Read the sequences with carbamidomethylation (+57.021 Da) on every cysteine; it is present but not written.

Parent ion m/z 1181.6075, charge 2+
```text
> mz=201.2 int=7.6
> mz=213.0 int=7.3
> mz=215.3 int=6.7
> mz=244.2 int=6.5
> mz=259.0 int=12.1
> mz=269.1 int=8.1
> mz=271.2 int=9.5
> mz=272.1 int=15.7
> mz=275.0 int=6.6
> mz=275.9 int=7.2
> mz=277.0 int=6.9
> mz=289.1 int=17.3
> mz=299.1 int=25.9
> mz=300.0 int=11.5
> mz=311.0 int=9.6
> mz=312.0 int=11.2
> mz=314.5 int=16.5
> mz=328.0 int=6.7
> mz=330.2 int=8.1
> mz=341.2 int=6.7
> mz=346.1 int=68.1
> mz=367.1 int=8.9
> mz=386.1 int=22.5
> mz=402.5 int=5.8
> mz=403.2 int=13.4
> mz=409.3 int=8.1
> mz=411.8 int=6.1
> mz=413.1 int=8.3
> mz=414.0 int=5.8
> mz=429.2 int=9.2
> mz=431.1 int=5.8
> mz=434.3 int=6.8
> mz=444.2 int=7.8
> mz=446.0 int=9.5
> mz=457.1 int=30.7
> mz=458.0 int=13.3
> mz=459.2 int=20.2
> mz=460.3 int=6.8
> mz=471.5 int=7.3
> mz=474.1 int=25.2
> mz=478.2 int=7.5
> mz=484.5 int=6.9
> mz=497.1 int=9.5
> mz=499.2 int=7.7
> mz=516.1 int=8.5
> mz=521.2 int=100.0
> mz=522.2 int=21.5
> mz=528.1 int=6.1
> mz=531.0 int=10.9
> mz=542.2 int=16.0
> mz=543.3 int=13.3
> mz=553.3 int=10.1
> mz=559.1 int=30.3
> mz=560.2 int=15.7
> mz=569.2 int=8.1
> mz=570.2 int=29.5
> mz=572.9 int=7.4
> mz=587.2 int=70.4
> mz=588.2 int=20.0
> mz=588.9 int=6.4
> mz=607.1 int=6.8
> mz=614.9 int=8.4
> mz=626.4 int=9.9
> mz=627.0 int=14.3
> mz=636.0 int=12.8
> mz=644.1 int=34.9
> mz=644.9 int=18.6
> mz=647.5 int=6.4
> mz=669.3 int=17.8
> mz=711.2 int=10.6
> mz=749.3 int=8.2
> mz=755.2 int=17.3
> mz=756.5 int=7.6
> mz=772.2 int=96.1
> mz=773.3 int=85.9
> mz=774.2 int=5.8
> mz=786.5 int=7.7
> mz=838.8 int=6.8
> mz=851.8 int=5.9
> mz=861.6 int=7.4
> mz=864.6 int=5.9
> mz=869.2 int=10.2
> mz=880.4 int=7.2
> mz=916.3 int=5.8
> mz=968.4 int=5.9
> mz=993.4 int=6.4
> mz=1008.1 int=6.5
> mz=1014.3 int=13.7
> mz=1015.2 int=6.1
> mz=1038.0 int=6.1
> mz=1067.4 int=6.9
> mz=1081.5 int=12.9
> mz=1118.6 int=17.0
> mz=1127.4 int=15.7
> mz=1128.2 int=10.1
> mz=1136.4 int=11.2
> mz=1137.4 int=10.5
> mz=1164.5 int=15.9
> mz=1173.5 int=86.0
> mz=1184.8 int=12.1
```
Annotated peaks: {"434.3": "y3", "521.2": "y4", "636.0": "y5", "749.3": "y6", "880.4": "y7", "289.1": "b2", "403.2": "b3", "474.1": "b4", "587.2": "b5", "644.1": "b6", "772.2": "b7", "869.2": "b8", "968.4": "b9", "1081.5": "b10", "272.1": "b2-NH3", "386.1": "b3-NH3", "457.1": "b4-NH3", "569.2": "b5-H2O", "570.2": "b5-NH3", "755.2": "b7-NH3", "1164.5": "b11-H2O", "1173.5": "precursor-NH3(2+)", "522.2": "y4 iso1", "588.2": "b5 iso1"}
Proposed sequence: KCNALGKPVITATQMLDSMQR
Est. probability: 0.98
Modifications: only the fixed ones; Chemical formula: C98H172N30O31S3; Matched intensity: 44%; Backbone bonds with an ion: 14 of 20; Source protein: Pyruvate kinase (pyk, P80885); Observed mass: 2361.200 Da; Stretches of unproven order: K1-C2, T11-Q14, M19-R21

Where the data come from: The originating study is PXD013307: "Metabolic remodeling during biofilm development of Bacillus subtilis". Sample origin: Bacillus subtilis subsp. subtilis NCIB 3610 = ATCC 6051 = DSM 10. Sample details: strain: NCIB 3610; material: pellicle biofilm cells; time: 28 h. Cleavage enzyme: trypsin. Fragmentation by HCD. Fragment tolerance: 0.5 m/z.